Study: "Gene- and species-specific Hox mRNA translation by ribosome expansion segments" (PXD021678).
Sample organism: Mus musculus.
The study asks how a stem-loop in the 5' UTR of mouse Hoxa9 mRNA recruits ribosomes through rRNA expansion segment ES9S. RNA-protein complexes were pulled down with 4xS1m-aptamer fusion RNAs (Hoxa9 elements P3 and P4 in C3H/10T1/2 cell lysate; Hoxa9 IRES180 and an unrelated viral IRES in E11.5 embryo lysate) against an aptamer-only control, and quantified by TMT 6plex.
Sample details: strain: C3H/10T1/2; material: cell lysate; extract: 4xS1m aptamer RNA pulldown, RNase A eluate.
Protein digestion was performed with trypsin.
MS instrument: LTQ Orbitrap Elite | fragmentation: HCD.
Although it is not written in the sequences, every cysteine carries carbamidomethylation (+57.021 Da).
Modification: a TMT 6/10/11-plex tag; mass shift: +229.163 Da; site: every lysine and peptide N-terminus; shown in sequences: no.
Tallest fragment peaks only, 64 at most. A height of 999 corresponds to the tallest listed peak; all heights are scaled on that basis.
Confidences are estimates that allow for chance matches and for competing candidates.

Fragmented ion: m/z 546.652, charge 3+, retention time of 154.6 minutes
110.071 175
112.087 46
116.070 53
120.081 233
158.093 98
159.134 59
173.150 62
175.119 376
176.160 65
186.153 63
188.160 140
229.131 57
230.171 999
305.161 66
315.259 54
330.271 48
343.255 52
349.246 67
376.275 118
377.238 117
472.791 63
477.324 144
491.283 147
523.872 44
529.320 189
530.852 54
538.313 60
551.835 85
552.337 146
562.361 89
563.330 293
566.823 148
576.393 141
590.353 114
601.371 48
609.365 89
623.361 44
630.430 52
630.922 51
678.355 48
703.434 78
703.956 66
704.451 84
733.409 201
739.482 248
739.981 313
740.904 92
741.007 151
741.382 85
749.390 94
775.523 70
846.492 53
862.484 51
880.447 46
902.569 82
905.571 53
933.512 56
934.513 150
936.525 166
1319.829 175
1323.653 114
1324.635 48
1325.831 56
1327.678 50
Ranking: {"NGKWMGIAFR": "99%"}
Modifications: only the fixed ones | Share of listed intensity explained: 33% | Cleavages seen: 6 of 9 | From protein: Heterogeneous nuclear ribonucleoprotein U-like protein 1 (Hnrnpul1, Q8VDM6) | Organism: Mus musculus
Peaks accounted for:
y1: 175.119
y5: 563.330
y7: 880.447
b4²⁺: 472.791
b5²⁺: 538.313
b6²⁺: 566.823
b7²⁺: 623.361
y1-NH3: 158.093
y2-NH3: 305.161
imm R-NH3: 112.087
imm F: 120.081
tag ion: 230.171